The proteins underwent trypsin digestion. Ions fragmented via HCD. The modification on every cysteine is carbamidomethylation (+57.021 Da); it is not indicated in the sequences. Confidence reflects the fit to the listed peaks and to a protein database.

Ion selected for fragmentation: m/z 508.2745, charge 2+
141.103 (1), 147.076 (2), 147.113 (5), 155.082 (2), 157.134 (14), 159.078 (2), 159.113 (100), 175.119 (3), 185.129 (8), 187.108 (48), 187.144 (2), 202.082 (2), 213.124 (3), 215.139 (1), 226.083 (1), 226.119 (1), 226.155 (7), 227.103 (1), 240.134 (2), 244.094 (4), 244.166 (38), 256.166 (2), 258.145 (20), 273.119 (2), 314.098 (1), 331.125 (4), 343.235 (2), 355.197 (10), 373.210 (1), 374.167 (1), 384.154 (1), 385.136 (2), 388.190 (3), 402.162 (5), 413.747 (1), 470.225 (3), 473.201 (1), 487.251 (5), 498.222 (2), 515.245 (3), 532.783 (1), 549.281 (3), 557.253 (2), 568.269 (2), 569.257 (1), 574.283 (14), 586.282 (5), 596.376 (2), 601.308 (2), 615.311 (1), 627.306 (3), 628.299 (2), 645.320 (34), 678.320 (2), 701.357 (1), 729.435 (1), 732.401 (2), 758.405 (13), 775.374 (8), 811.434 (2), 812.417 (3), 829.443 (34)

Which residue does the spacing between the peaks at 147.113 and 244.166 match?
The two peaks differ by 97.053; this matches proline (P), residue mass 97.053.

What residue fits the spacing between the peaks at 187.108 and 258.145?
Difference 71.037, in line with alanine (A) (residue mass 71.037).

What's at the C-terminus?
The residue is lysine (K).

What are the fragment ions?
y_1 +K at 147.113, y_2 +P at 244.166, y_3 +E at 373.210, y_4 +N at 487.251, y_5 +S at 574.283, y_6 +A at 645.320, y_7 +L at 758.405, y_8 +A at 829.443, b_2 +SV at 187.108, b_3 +A at 258.145, y_2-H2O at 226.155, y_3-H2O at 355.197, y_4-NH3 at 470.225, y_5-NH3 at 557.253, y_6-H2O at 627.306, y_6-NH3 at 628.299, y_8-H2O at 811.434, y_8-NH3 at 812.417, b_3-H2O at 240.134, a_2 at 159.113, int AL-CO at 157.134, int AS at 159.078, int AL at 185.129, int SN at 202.082, int NE-H2O at 226.083, int EP at 227.103, int NE at 244.094, int ALA at 256.166, int ASN at 273.119, int SNE at 331.125, int ASNE at 402.162

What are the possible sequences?
SVALASNEPK
Confidence in the match: very strong

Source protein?
Uterocalin (Q28388), residues 39 to 48 (other genes whose proteins hold it: 4).